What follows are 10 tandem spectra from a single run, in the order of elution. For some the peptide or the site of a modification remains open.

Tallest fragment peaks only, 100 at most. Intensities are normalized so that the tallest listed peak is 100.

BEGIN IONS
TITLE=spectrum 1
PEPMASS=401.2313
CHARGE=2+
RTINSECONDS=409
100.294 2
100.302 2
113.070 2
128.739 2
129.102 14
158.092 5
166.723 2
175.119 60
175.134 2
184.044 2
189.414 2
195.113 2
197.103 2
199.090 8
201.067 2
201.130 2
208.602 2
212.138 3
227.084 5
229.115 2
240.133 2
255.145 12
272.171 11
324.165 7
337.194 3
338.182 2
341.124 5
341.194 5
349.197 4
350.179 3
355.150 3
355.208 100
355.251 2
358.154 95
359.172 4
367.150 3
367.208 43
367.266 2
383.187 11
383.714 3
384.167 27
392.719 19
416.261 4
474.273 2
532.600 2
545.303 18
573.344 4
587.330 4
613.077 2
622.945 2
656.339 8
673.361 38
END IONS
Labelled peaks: none
Candidate: no peptide assigned

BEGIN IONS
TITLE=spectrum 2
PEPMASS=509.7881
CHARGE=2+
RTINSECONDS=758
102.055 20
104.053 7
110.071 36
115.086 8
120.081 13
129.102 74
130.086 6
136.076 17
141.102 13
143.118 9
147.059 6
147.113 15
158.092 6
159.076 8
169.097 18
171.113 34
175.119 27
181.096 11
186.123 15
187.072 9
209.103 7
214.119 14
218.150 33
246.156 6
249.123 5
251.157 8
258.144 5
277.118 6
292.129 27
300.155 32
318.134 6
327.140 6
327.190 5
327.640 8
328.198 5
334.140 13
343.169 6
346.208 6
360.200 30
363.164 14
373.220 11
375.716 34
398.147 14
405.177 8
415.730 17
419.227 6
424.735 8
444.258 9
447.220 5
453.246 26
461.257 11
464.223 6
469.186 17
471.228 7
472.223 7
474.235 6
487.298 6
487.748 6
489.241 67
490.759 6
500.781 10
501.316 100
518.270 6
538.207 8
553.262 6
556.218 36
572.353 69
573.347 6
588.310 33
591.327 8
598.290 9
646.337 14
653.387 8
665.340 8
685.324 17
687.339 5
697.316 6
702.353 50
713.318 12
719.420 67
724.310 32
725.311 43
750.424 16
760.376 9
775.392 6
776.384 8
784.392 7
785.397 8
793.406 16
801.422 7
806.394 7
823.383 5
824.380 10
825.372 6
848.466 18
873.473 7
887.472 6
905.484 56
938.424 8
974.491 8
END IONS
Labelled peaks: none
Candidate: none found
Seems to contain ions of: MEHASPAVNVENAR (3+, m/z 508.91): y1 175.119, y2 246.156, y3 360.200, b3 398.147, b4 469.186, y4 489.241, b5 556.218, y5 588.310, y6 702.353, b7 724.310, y7 801.422

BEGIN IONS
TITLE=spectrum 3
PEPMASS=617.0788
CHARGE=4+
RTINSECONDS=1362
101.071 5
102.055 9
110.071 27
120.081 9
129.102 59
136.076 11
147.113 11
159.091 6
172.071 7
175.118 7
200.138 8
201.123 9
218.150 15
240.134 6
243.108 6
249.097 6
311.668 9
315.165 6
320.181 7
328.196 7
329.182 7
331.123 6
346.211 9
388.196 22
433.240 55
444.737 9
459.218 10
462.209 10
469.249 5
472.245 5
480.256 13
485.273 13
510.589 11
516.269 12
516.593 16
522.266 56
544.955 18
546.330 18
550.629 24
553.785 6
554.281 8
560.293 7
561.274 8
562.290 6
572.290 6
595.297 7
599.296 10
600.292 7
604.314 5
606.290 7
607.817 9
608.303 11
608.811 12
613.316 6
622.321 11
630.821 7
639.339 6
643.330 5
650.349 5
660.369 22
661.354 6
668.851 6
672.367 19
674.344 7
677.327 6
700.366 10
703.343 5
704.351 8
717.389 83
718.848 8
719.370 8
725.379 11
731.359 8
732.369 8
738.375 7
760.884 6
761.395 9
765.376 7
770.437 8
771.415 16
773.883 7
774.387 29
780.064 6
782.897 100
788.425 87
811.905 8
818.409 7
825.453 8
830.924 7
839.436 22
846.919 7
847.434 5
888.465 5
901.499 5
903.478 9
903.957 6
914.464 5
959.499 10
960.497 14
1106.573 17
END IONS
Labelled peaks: none
Candidate: no reliable match

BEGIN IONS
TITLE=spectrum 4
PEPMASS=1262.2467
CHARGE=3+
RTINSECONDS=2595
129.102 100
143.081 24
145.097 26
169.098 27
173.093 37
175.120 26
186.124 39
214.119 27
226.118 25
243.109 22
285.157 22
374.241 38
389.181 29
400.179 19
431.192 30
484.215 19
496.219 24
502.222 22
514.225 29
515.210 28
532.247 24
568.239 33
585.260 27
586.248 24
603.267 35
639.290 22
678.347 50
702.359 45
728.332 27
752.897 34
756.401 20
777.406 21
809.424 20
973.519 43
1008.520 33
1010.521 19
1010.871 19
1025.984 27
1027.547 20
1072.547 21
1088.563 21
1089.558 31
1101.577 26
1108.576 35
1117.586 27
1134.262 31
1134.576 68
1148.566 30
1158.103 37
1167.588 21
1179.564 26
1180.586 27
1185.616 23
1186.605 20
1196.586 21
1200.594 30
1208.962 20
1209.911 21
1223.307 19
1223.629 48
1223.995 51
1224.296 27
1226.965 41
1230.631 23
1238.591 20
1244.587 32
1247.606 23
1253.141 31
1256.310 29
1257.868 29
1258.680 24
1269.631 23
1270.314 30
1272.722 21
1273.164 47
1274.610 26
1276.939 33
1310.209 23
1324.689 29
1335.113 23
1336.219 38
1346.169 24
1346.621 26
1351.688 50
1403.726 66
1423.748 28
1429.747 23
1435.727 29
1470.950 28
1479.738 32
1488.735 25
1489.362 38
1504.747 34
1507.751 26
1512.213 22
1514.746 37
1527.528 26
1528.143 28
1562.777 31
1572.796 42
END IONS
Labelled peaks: none
Candidate: unknown

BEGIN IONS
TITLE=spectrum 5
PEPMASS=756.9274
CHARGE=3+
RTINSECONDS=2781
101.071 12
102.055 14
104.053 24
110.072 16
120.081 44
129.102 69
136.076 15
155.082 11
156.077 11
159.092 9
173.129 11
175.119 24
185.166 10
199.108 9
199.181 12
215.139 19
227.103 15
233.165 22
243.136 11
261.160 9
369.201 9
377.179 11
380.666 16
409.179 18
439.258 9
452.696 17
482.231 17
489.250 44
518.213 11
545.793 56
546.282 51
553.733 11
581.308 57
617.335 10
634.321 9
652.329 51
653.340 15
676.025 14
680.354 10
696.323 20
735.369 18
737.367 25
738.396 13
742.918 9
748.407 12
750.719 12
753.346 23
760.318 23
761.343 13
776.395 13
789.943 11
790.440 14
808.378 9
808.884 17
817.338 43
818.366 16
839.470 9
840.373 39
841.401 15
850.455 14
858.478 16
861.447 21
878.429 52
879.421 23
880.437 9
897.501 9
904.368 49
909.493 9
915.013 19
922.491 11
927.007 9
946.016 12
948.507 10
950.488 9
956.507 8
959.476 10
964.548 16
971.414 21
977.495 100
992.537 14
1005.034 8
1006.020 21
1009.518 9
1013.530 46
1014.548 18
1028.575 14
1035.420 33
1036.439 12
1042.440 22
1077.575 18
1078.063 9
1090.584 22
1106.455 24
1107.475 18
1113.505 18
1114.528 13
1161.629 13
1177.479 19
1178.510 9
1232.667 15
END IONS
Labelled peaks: none
Candidate: no peptide assigned

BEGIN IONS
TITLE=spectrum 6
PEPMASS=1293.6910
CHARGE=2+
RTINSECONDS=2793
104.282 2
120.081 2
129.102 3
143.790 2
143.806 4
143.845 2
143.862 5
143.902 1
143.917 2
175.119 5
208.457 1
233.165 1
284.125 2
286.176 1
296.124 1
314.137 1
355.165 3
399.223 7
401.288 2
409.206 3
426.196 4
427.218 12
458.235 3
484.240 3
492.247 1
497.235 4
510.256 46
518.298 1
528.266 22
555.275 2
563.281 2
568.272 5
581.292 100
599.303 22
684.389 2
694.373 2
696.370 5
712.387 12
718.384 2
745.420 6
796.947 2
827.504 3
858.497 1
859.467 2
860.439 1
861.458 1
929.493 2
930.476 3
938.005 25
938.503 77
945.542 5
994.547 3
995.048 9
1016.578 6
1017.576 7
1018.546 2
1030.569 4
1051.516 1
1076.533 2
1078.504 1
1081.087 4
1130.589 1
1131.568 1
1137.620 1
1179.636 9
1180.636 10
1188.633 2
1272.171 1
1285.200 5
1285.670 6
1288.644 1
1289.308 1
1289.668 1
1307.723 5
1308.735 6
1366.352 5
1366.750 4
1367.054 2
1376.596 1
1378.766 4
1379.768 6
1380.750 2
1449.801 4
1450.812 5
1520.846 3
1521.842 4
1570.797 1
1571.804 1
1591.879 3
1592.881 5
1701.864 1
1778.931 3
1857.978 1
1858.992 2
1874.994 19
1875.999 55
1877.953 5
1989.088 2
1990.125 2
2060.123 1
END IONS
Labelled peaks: none
Candidate: unknown

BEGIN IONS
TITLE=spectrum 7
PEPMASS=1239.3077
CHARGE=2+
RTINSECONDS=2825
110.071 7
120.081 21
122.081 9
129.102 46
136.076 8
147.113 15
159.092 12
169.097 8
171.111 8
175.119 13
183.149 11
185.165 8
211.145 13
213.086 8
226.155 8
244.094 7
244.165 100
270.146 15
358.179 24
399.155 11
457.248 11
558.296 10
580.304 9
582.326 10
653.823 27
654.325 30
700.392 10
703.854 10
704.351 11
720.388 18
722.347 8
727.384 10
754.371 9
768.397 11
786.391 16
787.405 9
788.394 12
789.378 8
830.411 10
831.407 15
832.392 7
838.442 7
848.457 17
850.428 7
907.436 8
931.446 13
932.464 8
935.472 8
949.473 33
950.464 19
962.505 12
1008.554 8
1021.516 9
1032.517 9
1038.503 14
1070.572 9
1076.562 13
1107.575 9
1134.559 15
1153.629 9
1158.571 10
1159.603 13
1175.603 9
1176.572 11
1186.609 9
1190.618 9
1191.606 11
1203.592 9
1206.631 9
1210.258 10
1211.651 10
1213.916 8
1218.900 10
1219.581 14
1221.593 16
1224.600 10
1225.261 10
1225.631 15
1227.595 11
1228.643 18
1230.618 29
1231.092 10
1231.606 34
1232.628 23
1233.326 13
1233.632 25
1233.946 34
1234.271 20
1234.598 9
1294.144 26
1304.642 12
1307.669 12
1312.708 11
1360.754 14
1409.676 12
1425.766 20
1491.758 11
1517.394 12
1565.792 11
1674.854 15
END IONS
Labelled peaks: none
Candidate: unknown

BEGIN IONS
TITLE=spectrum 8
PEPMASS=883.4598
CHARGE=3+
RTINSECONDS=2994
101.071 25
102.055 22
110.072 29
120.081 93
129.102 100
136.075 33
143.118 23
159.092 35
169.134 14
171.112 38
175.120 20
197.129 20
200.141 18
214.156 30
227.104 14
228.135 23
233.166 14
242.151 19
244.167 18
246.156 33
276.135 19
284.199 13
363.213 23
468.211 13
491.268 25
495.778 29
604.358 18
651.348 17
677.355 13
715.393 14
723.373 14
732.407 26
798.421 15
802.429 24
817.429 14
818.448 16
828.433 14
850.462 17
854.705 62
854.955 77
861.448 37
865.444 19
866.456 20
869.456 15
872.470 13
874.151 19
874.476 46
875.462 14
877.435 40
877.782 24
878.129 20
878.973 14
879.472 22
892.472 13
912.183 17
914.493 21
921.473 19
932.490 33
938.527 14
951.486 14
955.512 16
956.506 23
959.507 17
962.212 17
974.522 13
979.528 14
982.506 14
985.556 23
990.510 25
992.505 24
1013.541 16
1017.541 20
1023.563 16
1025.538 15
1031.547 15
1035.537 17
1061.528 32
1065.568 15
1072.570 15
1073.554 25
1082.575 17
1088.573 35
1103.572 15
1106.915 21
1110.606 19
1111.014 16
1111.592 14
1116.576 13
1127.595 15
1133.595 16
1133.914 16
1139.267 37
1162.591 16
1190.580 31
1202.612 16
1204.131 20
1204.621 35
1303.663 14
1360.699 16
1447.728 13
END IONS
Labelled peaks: none
Candidate: not identified

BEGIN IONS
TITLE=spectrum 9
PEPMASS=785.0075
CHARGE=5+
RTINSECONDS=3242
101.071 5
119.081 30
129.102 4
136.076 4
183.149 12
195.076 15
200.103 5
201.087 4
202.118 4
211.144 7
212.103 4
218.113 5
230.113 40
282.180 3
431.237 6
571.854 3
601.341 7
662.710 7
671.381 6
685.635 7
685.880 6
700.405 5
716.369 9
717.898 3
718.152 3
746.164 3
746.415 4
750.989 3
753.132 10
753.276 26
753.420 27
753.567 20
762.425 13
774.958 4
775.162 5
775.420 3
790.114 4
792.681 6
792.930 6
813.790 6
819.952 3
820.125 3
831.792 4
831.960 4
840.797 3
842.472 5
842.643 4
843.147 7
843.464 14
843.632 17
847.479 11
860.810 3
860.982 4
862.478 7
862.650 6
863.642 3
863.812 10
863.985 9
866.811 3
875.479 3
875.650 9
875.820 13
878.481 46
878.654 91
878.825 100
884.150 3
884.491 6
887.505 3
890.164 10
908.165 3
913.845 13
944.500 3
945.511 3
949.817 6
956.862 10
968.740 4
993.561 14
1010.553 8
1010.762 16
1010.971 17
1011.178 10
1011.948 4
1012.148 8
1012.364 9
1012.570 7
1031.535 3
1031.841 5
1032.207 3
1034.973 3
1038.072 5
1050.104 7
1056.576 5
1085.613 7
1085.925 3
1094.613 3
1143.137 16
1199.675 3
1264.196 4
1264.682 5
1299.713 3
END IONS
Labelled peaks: none
Candidate: none found

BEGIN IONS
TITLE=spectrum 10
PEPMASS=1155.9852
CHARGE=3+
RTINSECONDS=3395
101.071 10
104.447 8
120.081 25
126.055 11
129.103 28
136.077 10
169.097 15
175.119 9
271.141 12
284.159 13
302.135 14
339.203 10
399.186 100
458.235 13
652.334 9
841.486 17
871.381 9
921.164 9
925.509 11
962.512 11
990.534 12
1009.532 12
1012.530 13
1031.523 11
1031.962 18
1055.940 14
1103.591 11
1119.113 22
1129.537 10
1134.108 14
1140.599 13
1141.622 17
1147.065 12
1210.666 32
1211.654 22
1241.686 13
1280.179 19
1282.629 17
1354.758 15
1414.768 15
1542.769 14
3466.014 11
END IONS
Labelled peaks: none
Candidate: unknown

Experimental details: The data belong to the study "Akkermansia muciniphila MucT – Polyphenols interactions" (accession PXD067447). The sample analysed here came from Akkermansia muciniphila ATCC BAA-835. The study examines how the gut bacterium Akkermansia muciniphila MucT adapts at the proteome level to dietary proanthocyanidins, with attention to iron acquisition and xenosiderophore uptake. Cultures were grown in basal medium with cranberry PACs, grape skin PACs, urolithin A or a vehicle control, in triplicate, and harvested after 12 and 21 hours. Recorded for this sample: strain: MucT (ATCC BAA-835); material: cells; medium: basal medium; treatment: vehicle control; time: 21 h. Protein cleavage by trypsin. Fragmentation was carried out by HCD, with Orbitrap Exploris 480 as the instrument.